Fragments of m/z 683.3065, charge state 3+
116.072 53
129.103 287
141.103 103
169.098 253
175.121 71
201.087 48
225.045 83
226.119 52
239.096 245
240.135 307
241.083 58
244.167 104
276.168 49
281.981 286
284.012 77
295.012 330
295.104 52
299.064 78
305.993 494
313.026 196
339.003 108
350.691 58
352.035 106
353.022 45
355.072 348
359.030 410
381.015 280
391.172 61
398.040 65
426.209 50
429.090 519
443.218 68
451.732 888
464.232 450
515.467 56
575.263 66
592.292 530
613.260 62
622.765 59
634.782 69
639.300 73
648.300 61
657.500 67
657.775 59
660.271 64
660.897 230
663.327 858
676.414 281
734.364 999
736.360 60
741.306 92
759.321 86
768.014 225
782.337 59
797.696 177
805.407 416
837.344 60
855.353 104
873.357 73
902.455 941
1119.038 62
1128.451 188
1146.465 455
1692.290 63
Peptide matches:
- EENKEEGGASDPAAAQGMTR (confidence 0.99)
Modifications: none | Molecular formula: C80H130N26O35S | Explained intensity: 54% | Organism: Homo sapiens
Peak identities: [(141.103, "internal PA-CO"), (169.098, "internal PA"), (175.121, "y1"), (240.135, "internal PAA"), (241.083, "b2-H2O"), (276.168, "y2"), (443.218, "y9-NH3++"), (451.732, "y9++"), (464.232, "y4"), (575.263, "y5-NH3"), (592.292, "y5"), (613.260, "b12-H2O++"), (657.775, "b13++"), (663.327, "y6"), (734.364, "y7"), (741.306, "b6-H2O"), (759.321, "b6"), (805.407, "y8"), (855.353, "b8-H2O"), (873.357, "b8"), (902.455, "y9"), (1128.451, "b11-H2O"), (1146.465, "b11")]

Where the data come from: Sample organism: Homo sapiens. For these spectra the fragmentation method was HCD.